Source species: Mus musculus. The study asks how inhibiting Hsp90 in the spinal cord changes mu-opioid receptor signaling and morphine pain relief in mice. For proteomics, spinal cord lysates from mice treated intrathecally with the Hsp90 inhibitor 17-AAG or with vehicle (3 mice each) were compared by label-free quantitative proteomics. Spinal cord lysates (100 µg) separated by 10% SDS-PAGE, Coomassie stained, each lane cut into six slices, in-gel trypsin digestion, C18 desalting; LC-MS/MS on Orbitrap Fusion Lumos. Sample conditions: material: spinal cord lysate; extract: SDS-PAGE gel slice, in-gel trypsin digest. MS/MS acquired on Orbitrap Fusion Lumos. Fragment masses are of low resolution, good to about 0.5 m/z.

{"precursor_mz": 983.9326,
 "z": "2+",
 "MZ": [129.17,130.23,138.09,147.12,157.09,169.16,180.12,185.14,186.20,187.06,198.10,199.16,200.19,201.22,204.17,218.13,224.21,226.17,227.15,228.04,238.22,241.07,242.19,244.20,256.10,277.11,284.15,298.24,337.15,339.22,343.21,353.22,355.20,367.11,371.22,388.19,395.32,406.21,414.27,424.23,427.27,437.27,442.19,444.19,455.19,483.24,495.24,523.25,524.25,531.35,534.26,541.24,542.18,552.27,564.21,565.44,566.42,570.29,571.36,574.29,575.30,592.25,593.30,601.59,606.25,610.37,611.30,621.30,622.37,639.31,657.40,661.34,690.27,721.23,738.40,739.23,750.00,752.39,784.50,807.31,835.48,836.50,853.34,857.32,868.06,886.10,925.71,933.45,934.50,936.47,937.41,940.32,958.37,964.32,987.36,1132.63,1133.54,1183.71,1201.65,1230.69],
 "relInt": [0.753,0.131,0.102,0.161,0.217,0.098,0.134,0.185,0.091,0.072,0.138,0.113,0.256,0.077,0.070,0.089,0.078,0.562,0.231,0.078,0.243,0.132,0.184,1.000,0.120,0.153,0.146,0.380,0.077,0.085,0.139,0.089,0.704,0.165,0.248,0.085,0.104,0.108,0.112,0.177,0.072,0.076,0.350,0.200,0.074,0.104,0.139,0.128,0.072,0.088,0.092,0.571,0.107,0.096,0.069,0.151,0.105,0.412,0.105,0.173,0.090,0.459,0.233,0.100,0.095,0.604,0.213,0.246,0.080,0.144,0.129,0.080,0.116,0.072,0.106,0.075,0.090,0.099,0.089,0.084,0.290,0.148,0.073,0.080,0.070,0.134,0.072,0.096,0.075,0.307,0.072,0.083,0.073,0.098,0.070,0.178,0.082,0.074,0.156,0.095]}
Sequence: SPGEAKS[+79.9663]PAEPKS[+79.9663]PAEPK (0.99)
Modified residues: phosphorylation on S7 and phosphorylation on S13
Matched intensity: 53%
Cleavages seen: 12 of 17
From protein: Neurofilament heavy polypeptide (Nefh, P19246)
Assigned peaks:
244.20  y2
129.17  y1-H2O
355.20  y3-H2O
610.37  y6-H3PO4
541.24  y5
226.17  y2-H2O
570.29  b6
442.19  b5
936.47  b10-H3PO4
835.48  y8-H3PO4
371.22  b4
157.09  a2
611.30  y6-H3PO4 isotope
444.19  y4
185.14  b2
242.19  b3
1132.63  y11-H3PO4
424.23  b5-H2O
147.12  y1
639.31  b7-H3PO4
343.21  a4
690.27  y6-H2O or y12-H2O++
414.27  a5
542.18  y5 isotope
738.40  y7-H3PO4
571.36  b6 isotope
933.45  y8
552.27  b6-H2O
1230.69  y11
353.22  b4-H2O
1133.54  y10
224.21  b3-H2O
427.27  y4-NH3
937.41  b10-H3PO4 isotope